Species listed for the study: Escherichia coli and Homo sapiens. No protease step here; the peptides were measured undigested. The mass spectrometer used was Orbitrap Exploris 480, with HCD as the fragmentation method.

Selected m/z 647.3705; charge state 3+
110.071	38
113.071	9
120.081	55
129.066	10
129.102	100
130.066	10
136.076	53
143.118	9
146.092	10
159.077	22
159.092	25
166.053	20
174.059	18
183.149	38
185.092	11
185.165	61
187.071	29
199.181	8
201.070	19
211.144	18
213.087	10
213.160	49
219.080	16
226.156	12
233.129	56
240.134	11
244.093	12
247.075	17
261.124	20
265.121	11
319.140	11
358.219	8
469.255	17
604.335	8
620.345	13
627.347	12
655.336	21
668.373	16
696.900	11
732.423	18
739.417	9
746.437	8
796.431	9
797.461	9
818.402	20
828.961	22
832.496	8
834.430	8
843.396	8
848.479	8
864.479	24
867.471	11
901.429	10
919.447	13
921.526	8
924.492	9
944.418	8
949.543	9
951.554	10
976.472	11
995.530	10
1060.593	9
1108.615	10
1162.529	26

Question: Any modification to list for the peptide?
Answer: Yes. Modification(s): oxidation on M17.

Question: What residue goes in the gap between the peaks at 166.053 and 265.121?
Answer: Taking the difference yields 99.068, in agreement with valine (V), residue mass 99.068.

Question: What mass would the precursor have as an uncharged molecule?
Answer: Result 1939.090 Da; calc: (m/z − 1.00728) × 3.

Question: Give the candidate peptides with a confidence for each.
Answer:
1) VLAPTRELAQQIQKVVM[+15.9949] (confidence 99%)

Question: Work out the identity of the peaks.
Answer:
166.053,y_1
185.165,a_2
213.160,b_2
265.121,y_2
620.345,y_5
828.961,y_14++
864.479,y_15++
951.554,b_9
1060.593,y_9

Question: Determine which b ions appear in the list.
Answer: b2 and b9.